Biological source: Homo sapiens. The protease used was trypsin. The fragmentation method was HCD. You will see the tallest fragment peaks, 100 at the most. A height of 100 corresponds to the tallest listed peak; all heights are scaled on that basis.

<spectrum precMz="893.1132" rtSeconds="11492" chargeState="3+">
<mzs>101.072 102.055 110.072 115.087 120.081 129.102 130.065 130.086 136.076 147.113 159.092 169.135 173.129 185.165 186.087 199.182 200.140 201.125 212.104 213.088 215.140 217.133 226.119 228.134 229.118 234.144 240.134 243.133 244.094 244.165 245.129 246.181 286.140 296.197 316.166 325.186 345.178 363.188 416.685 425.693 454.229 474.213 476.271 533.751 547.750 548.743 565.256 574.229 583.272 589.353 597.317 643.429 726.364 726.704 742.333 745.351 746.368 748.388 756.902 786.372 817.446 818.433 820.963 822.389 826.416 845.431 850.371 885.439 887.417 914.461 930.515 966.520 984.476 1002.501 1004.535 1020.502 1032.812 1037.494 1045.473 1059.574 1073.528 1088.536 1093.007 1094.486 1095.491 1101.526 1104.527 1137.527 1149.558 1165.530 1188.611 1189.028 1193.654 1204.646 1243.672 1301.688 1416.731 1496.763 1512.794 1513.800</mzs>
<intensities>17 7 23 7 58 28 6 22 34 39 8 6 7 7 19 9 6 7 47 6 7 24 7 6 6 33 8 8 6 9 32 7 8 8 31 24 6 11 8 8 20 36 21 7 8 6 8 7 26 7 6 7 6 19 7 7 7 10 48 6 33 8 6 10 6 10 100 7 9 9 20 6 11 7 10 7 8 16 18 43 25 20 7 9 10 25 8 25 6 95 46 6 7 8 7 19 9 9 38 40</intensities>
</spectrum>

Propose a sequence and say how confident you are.
M(ox)TRDTGTAPFAPNLEEINNILESK
Posterior probability: 0.99

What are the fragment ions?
{"y1+ +K": 147.113, "y2+ +S": 234.144, "y3+ +E": 363.188, "y4+ +L": 476.271, "y5+ +I": 589.353, "y7+ +NN": 817.446, "y8+ +I": 930.515, "y9+ +E": 1059.574, "y10+ +E": 1188.611, "y11+ +L": 1301.688, "y13+ +PN": 1512.794, "y13++": 756.902, "y16++ +PFA": 914.461, "b8+": 850.371, "b8++": 425.693, "b9++ +P": 474.213, "b10+ +F": 1094.486, "b10++": 547.750, "b11+ +A": 1165.530, "b11++": 583.272, "b14++ +PNL": 745.351, "b20++": 1101.526, "y1-H2O+": 129.102, "y1-NH3+": 130.086, "y3-H2O+": 345.178, "y13-NH3++": 748.388, "y19-NH3++": 1020.502, "b8-CH4SO+": 786.372, "b8-H2O++": 416.685, "b20-NH3++": 1093.007, "b21-NH3++": 1149.558, "precursor-NH3+++": 887.417, "internal NL-CO": 200.140, "internal PN": 212.104, "internal LE-CO": 215.140, "internal PF-CO": 217.133, "internal NL": 228.134, "internal LE": 243.133, "internal PF": 245.129, "internal APF": 316.166, "internal PNL": 325.186, "internal PNLE": 454.229, "Imm-E": 102.055, "Imm-F": 120.081, "b10+ 13C": 1095.491, "y13+ 13C": 1513.800}